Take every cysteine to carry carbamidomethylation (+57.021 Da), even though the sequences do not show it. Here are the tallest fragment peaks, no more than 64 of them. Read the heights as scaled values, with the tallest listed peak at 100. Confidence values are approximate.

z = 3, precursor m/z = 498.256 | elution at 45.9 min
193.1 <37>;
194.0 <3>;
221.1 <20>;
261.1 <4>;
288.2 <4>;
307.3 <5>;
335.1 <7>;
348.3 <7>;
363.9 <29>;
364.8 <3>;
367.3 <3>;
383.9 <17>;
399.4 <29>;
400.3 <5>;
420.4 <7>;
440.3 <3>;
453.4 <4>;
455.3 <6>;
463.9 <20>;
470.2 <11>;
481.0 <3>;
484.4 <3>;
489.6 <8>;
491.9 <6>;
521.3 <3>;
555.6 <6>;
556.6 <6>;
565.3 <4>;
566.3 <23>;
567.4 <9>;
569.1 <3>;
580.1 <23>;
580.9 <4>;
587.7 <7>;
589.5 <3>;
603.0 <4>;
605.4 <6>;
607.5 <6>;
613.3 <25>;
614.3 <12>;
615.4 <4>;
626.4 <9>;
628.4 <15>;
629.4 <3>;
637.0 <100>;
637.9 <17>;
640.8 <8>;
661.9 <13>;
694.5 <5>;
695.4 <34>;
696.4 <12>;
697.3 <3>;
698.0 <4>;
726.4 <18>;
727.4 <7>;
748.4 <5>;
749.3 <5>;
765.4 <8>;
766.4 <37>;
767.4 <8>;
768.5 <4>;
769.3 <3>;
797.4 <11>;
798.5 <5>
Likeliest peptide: GYNYGVIHLDVDK
P(correct): 99%
Matched intensity: 36% | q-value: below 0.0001 | From protein: 30S ribosomal protein S30 (H641_02287, U1FF52) | Residues: 189-201 | Measured neutral mass: 1491.746 Da
Peak annotations:
193.1	a2
221.1	b2
335.1	b3
363.9	y6(2+)
420.4	y7(2+)
470.2	y8(2+) or a4
580.1	y10(2+)
637.0	y11(2+)
726.4	y6
727.4	y6+i

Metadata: Organism: Cutibacterium granulosum DSM 20700. Cleavage enzyme: trypsin. Fragmentation by CID; spectra measured on Orbitrap Fusion Lumos. MS2 resolution: low (0.5 m/z tolerance).